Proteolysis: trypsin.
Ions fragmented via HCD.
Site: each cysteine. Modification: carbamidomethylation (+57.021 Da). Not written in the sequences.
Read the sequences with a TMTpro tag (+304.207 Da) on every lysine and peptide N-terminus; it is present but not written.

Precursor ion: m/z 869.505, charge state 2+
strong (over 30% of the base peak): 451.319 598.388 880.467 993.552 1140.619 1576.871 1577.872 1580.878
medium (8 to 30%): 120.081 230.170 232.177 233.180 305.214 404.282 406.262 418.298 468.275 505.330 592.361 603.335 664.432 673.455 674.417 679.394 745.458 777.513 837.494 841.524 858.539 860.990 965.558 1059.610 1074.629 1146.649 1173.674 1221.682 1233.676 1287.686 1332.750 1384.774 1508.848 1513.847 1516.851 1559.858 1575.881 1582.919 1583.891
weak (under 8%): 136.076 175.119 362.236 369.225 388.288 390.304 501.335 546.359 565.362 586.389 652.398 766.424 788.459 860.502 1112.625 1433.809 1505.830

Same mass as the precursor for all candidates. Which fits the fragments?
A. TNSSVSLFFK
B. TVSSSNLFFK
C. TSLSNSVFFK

(B)
Matched b and y ion counts: 10 for A, 17 for B and 8 for C.

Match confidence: near certain, 99%
Fragment matches: y1 at 451.32, y2 at 598.39, y3 at 745.46, y4 at 858.54, y6 at 1059.61, y7 at 1146.65, y8 at 1233.68, y9 at 1332.75, b1 at 406.26, b2 at 505.33, b3 at 592.36, b4 at 679.39, b5 at 766.42, b6 at 880.47, b7 at 993.55, b8 at 1140.62, b9 at 1287.69, a7 at 965.56, a8 at 1112.63, precursor-H2O++ at 860.50, precursor-NH3++ at 860.99, imm. F at 120.08, tag ion at 305.21